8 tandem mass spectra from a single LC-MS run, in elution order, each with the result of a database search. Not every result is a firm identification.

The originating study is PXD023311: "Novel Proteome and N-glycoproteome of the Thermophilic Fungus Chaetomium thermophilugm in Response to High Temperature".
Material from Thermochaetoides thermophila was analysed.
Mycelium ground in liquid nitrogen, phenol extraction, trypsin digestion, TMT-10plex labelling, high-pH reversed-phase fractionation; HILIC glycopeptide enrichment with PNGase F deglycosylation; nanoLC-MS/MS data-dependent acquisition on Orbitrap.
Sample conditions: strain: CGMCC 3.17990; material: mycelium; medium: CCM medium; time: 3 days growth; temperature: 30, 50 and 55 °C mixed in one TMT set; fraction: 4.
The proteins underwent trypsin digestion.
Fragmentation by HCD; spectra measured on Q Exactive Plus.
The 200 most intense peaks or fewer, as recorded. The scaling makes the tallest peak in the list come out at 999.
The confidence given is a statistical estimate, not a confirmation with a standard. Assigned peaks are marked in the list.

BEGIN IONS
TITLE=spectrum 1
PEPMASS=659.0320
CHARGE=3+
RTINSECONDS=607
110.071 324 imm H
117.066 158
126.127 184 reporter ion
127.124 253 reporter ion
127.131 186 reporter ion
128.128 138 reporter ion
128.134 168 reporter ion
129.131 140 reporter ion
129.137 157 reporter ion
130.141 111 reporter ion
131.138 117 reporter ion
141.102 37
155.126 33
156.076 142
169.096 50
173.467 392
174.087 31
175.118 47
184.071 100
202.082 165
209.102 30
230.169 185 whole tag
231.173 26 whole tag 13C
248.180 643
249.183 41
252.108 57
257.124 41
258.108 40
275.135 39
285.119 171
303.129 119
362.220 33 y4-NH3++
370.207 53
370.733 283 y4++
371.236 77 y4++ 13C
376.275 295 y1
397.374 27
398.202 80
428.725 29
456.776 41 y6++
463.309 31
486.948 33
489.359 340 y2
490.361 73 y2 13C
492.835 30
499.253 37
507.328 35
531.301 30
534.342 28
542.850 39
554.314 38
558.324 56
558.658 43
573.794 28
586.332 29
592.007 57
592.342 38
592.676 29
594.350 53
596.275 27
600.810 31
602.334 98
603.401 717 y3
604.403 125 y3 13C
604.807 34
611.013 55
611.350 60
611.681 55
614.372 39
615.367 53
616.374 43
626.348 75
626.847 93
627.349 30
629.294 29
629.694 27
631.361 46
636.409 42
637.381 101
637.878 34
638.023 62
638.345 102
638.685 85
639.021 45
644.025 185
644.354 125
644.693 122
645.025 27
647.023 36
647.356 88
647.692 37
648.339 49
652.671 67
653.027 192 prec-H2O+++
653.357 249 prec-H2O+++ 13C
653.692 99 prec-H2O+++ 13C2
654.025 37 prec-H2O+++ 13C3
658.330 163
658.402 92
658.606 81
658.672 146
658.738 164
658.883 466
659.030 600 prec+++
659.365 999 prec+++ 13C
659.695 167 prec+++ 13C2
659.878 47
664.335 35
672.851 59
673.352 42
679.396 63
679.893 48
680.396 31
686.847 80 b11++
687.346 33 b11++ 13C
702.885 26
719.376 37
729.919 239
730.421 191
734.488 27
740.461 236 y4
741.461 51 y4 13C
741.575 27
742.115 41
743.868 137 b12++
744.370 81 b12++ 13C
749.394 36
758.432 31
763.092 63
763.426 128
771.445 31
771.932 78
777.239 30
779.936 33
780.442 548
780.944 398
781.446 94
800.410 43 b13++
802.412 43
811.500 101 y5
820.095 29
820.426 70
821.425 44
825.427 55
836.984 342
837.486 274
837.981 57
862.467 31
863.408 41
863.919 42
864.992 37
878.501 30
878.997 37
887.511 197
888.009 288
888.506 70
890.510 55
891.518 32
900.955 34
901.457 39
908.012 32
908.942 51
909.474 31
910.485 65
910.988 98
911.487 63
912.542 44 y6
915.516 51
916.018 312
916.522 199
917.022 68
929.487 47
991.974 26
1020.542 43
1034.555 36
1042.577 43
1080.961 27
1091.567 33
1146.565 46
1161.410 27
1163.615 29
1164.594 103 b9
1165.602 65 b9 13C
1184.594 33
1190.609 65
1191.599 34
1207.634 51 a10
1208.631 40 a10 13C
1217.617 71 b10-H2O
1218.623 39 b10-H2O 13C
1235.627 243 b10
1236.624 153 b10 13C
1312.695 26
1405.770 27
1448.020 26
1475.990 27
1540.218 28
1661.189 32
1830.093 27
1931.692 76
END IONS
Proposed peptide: [TMT6plex]-SGTLTTSE[Carbamidomethyl]TAHNLK[TMT6plex]
Estimated confidence: 35%

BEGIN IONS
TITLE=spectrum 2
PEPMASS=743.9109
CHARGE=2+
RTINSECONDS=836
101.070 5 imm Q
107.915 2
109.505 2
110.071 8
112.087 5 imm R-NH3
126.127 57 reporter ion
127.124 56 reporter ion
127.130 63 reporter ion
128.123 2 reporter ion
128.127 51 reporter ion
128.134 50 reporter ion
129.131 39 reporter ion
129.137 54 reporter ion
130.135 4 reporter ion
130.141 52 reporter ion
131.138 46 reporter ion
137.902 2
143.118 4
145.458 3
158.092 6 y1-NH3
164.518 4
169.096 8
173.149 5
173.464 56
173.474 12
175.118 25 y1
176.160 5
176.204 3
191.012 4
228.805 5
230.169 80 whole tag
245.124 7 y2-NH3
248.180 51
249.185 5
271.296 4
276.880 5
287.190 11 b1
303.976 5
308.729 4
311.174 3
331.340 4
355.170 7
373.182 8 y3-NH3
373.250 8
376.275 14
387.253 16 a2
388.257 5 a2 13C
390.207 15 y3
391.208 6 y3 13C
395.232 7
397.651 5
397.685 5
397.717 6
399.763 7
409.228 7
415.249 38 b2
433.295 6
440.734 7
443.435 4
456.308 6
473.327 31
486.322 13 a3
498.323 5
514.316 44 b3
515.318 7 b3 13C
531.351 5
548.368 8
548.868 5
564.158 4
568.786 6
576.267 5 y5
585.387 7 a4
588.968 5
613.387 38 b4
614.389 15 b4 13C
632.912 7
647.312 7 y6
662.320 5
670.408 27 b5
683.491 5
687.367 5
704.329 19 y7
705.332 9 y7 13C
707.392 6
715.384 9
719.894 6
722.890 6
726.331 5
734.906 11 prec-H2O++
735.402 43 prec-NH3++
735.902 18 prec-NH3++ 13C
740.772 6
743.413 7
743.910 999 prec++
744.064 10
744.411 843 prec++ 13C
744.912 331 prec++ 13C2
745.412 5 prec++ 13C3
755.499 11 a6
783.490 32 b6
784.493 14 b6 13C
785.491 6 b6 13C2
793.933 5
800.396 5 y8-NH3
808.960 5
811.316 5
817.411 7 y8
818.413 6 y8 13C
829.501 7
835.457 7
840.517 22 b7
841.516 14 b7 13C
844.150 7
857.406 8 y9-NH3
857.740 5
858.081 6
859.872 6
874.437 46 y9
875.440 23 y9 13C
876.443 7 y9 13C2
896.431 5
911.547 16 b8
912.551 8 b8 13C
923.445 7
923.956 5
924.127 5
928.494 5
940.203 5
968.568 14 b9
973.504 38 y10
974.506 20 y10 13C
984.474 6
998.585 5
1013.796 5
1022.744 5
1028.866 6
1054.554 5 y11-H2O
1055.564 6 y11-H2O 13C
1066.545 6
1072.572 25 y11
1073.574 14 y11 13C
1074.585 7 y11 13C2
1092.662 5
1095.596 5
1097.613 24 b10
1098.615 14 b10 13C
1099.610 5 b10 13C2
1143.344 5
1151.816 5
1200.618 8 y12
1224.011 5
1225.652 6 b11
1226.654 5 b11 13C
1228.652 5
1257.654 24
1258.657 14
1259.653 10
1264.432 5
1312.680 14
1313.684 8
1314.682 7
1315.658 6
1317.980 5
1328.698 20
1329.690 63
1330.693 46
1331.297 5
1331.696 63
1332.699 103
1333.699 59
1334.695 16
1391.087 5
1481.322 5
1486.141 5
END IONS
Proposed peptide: [TMT6plex]-GQVVGLGAGQ[Deamidated]QSR
Estimated confidence: 99%
Mass error: -2.0 ppm
Backbone bonds with an ion: 12 of 12

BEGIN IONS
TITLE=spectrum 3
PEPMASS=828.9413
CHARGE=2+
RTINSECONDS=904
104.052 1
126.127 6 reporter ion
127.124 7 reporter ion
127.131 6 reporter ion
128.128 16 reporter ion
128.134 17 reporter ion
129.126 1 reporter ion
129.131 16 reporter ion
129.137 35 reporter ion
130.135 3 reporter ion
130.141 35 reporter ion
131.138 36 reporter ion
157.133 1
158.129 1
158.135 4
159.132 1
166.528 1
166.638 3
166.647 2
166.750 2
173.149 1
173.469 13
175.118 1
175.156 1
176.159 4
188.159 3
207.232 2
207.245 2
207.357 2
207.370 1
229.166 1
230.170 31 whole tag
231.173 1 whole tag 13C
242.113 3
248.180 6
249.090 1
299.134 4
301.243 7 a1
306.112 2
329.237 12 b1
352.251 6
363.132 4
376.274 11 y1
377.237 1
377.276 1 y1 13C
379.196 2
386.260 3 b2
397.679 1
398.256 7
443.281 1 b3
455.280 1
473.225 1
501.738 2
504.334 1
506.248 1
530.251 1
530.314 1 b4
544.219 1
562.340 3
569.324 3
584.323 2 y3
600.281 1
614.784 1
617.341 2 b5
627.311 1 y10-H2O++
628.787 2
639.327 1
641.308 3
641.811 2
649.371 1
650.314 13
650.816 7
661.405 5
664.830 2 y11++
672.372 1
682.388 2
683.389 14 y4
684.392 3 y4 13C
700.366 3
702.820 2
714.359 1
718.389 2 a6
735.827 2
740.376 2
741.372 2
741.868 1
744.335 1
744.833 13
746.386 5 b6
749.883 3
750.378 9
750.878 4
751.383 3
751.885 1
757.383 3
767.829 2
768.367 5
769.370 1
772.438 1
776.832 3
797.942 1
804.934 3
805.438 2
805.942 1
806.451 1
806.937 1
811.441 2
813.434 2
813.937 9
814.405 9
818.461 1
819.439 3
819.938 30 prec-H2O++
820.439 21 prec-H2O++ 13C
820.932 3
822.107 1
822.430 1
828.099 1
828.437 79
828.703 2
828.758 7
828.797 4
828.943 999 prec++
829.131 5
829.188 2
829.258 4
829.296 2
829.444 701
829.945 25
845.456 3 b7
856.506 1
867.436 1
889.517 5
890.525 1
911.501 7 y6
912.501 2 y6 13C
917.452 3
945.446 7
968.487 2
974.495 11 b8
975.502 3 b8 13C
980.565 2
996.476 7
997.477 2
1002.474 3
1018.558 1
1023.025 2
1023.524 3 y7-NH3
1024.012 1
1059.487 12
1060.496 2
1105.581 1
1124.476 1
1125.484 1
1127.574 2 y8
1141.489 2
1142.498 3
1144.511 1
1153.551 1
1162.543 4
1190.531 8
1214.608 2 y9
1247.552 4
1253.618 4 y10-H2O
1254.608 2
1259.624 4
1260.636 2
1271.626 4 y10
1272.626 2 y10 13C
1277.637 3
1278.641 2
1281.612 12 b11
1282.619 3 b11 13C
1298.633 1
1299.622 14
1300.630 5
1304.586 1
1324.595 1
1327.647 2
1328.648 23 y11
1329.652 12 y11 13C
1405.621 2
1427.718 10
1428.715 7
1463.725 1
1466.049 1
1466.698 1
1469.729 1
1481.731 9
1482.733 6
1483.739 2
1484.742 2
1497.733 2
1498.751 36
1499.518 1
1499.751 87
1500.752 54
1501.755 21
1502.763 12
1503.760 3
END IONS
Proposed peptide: [TMT6plex]-VGGSSEVEVGEK[TMT6plex], carrying a sodium ion in place of a proton (+21.982 Da) at an undetermined site
Estimated confidence: 90%

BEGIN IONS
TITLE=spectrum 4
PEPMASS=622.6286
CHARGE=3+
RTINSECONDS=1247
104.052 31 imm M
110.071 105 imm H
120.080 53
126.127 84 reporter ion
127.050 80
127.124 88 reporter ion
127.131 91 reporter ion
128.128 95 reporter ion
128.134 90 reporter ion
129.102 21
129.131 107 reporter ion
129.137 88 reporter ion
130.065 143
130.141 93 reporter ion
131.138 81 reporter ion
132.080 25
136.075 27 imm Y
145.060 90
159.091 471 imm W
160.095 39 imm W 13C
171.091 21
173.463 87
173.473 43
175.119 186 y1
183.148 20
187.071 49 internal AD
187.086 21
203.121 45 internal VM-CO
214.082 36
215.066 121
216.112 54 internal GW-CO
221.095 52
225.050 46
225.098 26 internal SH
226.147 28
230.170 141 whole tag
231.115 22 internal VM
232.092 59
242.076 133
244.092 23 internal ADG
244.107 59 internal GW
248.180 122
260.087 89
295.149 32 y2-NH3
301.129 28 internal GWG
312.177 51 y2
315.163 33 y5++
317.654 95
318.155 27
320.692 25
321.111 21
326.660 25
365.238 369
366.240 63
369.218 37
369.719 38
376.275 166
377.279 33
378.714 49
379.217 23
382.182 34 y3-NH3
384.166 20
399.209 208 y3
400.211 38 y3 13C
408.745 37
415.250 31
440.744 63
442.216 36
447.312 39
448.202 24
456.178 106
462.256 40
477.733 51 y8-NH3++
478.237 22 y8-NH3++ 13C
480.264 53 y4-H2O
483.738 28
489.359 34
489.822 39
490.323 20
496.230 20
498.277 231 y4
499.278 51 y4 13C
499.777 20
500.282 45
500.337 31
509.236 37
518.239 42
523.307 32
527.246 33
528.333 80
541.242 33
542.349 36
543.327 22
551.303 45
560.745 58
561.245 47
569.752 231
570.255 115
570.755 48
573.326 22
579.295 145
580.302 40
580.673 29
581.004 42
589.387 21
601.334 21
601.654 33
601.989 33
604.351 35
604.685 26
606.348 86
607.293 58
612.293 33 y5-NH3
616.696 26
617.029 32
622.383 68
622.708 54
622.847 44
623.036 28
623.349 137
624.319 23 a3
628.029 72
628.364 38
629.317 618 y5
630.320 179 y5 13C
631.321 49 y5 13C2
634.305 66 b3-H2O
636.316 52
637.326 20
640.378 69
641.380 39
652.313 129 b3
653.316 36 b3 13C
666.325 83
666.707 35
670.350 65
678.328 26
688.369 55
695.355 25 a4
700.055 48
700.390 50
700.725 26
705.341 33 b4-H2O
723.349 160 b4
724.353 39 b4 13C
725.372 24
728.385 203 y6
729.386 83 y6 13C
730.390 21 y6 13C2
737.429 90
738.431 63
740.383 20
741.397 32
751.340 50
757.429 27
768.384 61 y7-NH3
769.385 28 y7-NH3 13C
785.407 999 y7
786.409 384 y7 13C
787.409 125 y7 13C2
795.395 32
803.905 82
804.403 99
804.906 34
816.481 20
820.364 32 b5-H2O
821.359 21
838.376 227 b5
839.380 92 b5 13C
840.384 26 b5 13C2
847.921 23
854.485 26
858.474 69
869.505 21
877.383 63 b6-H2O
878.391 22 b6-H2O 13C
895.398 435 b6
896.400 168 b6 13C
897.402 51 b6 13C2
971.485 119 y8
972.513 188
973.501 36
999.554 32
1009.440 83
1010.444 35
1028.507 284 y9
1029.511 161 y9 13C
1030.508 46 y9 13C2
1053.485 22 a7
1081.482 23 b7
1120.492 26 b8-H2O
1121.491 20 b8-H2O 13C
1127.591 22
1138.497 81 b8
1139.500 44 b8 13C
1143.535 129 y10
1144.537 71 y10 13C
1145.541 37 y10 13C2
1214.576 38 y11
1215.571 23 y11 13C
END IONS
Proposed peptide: [TMT6plex]-D[Carbamidomethyl]SYADGWGVMVSHR
Estimated confidence: 70%

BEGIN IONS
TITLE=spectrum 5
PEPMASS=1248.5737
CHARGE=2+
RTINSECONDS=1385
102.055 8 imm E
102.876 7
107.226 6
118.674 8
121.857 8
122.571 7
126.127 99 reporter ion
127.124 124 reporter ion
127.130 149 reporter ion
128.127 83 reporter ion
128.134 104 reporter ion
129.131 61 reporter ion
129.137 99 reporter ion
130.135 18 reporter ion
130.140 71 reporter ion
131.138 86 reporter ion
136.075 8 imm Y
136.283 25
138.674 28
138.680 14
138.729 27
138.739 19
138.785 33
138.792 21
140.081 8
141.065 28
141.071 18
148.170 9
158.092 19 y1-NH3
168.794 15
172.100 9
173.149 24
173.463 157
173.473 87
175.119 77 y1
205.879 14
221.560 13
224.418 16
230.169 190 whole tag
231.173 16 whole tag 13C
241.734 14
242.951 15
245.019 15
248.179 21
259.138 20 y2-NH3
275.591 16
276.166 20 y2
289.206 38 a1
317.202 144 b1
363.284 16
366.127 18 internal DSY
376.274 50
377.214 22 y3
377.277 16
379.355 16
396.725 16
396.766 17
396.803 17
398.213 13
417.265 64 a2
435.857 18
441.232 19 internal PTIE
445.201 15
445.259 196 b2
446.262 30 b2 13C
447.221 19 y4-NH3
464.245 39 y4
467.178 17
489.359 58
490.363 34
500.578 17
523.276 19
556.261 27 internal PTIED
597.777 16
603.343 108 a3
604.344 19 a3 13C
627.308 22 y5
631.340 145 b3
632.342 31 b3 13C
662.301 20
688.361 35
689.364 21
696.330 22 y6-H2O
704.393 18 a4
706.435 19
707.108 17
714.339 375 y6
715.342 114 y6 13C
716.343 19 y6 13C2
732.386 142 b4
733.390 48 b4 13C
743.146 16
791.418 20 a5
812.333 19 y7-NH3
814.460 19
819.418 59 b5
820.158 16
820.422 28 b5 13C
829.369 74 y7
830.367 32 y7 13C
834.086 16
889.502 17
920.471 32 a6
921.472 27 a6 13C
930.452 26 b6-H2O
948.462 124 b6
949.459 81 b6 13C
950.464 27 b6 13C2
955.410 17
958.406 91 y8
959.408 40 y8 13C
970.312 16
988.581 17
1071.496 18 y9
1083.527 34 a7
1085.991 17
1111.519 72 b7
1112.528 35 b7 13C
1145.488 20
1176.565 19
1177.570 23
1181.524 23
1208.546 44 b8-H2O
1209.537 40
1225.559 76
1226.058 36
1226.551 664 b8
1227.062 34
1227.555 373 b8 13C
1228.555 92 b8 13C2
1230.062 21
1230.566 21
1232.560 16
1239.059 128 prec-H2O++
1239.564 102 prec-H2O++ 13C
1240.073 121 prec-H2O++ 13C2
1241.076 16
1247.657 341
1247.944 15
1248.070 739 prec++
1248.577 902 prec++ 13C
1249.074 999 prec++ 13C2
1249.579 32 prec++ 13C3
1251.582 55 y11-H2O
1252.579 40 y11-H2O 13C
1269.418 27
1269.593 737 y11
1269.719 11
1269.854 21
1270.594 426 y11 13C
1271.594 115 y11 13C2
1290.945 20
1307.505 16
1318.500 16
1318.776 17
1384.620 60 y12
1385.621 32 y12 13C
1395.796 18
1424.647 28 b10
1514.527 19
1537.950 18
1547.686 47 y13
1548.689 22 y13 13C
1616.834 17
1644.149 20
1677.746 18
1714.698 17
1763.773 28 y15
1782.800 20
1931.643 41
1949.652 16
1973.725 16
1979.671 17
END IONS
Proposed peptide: [TMT6plex]-SQWTSEYDPTIEDSYSTTR as its M+1 isotope
Estimated confidence: 99%
Backbone bonds with an ion: 17 of 18

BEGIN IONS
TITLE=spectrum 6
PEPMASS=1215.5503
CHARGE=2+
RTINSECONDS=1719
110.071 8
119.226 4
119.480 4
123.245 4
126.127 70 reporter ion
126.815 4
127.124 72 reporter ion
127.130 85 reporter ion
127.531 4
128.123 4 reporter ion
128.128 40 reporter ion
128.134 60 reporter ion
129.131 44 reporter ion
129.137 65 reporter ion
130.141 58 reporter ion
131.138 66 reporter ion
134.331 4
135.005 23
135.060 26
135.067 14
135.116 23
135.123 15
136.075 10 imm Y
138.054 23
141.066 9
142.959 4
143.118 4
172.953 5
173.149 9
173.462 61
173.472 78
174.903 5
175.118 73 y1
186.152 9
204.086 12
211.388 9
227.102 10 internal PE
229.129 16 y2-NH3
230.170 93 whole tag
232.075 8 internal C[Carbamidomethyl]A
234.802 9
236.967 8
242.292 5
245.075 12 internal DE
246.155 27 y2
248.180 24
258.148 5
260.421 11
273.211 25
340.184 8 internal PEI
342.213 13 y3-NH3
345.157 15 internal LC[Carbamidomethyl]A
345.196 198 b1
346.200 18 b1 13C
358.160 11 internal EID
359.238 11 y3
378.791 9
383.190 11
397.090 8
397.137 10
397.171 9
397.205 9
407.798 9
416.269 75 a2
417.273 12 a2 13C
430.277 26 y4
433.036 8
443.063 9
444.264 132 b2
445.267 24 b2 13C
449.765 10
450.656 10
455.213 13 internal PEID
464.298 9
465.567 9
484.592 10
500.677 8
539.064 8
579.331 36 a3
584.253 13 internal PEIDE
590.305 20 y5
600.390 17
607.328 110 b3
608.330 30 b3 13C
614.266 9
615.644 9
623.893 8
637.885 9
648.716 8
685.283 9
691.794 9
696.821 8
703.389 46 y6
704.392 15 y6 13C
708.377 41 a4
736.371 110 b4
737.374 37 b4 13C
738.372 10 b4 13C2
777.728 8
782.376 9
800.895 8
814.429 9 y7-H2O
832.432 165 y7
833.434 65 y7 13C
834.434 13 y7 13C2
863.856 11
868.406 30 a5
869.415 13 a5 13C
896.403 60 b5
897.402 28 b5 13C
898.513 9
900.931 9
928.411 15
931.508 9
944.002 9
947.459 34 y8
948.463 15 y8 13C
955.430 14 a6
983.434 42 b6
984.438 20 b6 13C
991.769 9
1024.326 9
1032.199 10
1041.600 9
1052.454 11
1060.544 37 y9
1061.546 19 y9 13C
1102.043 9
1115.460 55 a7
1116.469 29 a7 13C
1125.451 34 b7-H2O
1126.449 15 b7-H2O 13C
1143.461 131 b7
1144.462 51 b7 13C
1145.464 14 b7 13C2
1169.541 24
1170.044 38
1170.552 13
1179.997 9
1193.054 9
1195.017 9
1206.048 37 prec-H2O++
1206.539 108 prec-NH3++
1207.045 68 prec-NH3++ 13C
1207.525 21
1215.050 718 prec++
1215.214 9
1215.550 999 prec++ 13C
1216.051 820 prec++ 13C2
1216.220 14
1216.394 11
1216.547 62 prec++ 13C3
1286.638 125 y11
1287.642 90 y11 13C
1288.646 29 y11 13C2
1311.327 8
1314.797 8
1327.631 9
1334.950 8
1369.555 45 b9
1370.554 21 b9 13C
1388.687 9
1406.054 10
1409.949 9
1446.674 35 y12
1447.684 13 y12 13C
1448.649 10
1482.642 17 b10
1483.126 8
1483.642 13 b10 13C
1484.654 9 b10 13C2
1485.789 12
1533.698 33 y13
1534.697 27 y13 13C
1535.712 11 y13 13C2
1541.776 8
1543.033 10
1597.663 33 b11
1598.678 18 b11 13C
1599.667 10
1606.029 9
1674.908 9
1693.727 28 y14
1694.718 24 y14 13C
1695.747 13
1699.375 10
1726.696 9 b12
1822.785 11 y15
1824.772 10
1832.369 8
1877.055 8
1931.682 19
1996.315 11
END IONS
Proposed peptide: [TMT6plex]-DVYEC[Carbamidomethyl]SC[Carbamidomethyl]PEIDELC[Carbamidomethyl]AIAR as its M+1 isotope
Estimated confidence: 99%
Backbone bonds with an ion: 16 of 17

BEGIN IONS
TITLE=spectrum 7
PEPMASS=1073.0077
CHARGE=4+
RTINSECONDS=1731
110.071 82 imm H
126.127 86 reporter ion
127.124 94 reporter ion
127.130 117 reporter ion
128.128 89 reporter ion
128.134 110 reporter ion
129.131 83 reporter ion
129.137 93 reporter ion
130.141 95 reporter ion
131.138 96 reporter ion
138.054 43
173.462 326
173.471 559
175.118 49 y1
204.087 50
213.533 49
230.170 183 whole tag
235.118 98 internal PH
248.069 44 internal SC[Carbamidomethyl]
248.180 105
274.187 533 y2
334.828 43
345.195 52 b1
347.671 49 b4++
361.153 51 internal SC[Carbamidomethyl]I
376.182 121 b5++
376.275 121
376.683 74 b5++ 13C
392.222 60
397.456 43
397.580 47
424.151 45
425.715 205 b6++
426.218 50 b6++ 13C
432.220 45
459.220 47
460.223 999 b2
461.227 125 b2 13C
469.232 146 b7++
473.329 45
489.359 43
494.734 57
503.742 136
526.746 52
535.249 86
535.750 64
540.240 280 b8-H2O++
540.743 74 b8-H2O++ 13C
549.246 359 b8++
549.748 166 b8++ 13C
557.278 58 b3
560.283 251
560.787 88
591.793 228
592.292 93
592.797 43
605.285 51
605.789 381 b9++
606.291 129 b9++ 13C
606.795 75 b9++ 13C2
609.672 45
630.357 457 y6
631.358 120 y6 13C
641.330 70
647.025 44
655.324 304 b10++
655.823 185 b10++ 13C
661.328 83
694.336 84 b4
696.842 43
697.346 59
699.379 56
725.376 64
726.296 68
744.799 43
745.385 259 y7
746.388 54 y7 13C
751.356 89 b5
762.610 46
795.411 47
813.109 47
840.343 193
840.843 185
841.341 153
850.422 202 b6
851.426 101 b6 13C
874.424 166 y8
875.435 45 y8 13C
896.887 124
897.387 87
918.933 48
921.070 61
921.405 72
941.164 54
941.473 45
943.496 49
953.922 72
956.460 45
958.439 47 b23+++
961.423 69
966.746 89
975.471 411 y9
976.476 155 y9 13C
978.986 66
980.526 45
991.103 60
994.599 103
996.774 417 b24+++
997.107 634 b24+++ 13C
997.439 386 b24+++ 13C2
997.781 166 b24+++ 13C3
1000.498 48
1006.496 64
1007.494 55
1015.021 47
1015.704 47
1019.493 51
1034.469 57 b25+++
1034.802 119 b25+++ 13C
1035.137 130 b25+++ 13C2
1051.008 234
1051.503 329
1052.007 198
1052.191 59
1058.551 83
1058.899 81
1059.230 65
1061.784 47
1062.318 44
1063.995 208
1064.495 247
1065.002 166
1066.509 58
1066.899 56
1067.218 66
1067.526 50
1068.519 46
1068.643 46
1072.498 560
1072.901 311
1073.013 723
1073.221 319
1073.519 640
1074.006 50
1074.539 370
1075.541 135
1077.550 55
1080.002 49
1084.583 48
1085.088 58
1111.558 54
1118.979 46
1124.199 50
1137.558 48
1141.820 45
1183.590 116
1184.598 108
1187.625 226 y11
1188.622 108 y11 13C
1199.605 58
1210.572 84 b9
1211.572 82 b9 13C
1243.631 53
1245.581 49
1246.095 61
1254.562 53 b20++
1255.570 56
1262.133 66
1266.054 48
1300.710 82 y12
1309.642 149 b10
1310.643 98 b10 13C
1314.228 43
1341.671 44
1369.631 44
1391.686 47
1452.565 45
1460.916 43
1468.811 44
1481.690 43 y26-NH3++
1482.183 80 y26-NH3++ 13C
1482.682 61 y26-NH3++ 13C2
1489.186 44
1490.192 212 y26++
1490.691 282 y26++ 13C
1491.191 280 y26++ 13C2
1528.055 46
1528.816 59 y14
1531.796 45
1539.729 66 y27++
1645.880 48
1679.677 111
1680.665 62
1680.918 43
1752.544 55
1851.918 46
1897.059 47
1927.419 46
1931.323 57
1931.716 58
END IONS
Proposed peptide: [TMT6plex]-DDPHGVSC[Carbamidomethyl]IVPMC[Carbamidomethyl]THVDQTEHDLDIIVTEN[Deamidated]GLADVR as its M+1 isotope
Estimated confidence: 90%
Backbone bonds with an ion: 21 of 35

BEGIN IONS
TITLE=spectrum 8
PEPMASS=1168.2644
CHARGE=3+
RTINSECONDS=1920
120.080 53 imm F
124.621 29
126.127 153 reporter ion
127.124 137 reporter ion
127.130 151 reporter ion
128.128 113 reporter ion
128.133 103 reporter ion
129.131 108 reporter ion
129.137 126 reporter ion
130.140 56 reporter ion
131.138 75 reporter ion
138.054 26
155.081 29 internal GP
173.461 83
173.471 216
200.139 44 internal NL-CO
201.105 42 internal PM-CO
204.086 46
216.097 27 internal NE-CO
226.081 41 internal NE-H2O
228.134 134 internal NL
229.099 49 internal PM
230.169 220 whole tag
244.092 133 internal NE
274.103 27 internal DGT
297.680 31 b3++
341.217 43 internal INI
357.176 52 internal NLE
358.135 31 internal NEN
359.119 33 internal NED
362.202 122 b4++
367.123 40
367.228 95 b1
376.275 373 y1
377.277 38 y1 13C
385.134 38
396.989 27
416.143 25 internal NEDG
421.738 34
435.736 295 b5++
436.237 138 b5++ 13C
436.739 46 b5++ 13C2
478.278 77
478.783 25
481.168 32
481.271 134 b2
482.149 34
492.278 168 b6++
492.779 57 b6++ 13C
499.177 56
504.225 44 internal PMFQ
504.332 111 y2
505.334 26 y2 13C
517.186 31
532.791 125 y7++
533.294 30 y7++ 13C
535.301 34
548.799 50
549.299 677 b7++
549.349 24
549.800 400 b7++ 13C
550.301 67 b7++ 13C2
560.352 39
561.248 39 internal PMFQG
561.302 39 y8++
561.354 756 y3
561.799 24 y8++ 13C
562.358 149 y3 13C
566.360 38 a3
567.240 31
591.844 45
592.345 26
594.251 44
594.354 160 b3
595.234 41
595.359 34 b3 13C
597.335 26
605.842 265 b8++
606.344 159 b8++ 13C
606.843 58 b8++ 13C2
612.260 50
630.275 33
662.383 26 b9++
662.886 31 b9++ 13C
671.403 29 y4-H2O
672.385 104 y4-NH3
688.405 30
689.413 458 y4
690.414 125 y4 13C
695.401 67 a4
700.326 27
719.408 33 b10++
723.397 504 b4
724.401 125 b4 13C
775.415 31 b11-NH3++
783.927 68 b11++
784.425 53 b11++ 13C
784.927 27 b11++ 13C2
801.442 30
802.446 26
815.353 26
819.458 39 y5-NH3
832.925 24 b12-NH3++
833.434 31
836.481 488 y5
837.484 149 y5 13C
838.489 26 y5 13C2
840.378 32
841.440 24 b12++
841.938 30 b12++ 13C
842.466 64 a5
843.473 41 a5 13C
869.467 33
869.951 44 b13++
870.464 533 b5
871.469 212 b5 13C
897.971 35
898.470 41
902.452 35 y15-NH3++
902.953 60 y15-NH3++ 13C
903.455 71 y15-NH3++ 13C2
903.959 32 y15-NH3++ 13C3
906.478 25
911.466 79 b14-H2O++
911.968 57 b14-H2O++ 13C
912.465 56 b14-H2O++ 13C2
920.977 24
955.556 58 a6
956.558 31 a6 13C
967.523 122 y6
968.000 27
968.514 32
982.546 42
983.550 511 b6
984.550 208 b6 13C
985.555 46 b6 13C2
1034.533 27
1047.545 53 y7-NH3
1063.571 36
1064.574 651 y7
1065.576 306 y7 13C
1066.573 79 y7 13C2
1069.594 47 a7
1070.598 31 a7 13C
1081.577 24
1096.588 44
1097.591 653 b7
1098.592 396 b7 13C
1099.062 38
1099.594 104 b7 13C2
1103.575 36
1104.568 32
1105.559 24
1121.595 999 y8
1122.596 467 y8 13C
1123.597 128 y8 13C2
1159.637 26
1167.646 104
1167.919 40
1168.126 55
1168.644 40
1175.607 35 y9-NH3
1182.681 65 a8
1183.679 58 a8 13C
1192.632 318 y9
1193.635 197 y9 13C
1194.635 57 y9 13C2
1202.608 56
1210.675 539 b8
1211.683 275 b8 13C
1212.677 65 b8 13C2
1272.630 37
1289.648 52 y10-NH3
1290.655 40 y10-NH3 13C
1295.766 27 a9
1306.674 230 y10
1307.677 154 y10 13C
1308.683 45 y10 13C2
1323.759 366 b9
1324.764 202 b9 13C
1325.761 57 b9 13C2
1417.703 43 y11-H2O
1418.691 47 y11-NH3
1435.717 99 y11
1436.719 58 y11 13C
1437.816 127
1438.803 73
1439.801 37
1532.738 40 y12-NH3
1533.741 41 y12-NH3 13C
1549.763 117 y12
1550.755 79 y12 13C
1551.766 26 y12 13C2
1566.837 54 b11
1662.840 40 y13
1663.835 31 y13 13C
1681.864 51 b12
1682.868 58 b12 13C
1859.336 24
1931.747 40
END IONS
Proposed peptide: [TMT6plex]-HNLEFINILNEDGTLNENAGPMFQGQK[TMT6plex] as its M+1 isotope
Estimated confidence: 99%
Backbone bonds with an ion: 26 of 26